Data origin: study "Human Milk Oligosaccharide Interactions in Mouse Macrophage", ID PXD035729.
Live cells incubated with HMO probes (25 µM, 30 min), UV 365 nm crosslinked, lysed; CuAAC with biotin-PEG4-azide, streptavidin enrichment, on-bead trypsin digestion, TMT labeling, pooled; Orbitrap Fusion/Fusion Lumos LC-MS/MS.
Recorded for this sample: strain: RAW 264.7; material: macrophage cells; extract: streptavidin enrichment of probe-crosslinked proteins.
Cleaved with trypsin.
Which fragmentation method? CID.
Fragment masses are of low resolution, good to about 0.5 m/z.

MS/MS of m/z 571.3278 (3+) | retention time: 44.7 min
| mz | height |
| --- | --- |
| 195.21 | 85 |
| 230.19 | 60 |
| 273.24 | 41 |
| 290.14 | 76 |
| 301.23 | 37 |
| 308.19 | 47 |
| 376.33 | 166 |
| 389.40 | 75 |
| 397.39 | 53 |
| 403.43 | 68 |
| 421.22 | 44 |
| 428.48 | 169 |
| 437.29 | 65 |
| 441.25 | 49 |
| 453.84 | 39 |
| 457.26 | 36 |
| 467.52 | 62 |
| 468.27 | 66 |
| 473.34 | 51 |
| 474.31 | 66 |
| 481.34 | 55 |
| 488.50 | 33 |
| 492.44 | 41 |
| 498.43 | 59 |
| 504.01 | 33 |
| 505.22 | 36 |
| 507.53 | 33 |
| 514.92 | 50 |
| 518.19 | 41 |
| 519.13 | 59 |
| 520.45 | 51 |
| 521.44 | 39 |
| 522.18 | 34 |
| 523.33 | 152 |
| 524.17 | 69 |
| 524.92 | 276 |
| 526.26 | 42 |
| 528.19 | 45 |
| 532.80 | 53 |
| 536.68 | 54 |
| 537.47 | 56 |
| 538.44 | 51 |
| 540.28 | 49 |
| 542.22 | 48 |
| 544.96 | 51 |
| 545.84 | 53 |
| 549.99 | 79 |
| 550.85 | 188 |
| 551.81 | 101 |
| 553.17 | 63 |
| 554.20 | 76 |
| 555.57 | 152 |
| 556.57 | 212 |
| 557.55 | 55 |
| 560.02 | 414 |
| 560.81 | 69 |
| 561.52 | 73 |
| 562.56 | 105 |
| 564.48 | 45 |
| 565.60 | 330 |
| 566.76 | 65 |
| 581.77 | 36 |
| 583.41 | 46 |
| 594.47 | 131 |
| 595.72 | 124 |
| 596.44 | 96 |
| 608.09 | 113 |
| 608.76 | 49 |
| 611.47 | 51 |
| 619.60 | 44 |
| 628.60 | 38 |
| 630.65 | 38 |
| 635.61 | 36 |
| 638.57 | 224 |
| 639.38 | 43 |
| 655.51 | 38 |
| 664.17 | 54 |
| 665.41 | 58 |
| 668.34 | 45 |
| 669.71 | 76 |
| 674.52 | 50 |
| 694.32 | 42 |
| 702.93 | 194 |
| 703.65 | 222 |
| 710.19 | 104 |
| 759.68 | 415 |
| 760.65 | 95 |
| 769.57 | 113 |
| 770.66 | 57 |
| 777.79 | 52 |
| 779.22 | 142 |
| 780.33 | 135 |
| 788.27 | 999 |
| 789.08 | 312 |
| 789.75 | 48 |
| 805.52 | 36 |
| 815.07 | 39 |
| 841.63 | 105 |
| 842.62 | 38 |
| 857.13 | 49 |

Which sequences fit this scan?
- HGIEYQEK(tmt)PLLR | 99%

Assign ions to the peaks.
b2 = 195.21, b3 = 308.19, y5 2+ = 428.48, b4 = 437.29, y4 = 498.43, precursor-H2O 3+ = 565.60, b8 2+ = 608.09, y8 2+ = 638.57, y9 2+ = 702.93, y10 2+ = 759.68, b11 2+ = 769.57, y11 2+ = 788.27

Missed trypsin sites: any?
Missed cleavages: none.

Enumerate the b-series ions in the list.
b2, b3, b4, b8 and b11.

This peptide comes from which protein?
Acyl-CoA 6-desaturase (Fads2, Q9Z0R9), residues 410 to 421.

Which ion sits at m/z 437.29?
m/z 437.29 is due to b4, that is, the first 4 residues (HGIE), charge 1+.